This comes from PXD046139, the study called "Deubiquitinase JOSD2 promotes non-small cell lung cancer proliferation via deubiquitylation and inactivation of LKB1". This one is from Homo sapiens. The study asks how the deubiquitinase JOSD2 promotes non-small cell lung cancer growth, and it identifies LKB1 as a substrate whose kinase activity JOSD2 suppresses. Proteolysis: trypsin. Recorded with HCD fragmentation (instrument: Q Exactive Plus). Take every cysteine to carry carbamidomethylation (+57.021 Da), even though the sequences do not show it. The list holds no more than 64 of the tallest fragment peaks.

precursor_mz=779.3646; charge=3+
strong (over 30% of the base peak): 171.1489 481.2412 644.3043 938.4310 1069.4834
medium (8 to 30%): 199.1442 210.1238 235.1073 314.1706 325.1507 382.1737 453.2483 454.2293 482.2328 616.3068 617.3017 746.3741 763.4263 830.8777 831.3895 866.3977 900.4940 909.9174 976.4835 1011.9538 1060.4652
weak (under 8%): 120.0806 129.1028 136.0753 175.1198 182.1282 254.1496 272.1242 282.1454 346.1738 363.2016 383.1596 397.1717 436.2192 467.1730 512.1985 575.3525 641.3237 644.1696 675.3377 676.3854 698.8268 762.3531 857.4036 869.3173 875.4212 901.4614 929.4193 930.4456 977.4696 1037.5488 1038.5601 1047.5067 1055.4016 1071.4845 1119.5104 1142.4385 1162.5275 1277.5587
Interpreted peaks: 175.1198 is y(1) +R; 363.2016 is y(3) +ST; 575.3525 is y(5) +LV; 676.3854 is y(6) +T; 763.4263 is y(7) +S; 900.4940 is y(8) +H; 1037.5488 is y(9) +H; 641.3237 is y(11)^2 +DE; 698.8268 is y(12)^2 +D; 830.8777 is y(14)^2 +TY; 866.3977 is y(15)^2 +A; 909.9174 is y(16)^2 +S; 938.4310 is y(17)^2 +G; 1011.9538 is y(18)^2 +F; 1069.4834 is y(19)^2 +D; 199.1442 is b(2) +VV; 314.1706 is b(3) +D; 346.1738 is y(3)-NH3; 857.4036 is y(15)-H2O^2; 929.4193 is y(17)-H2O^2; 1060.4652 is y(19)-H2O^2; 171.1489 is a(2); 120.0806 is imm. F; 136.0753 is imm. Y; 1038.5601 is y(9)+i
Best match: VVDFGSATYDDEHHSTLVSTR (confidence 99%)
Modified residues: none; Mass error: +0.1 ppm; Intensity explained: 41%; Cleavages seen: 15 of 20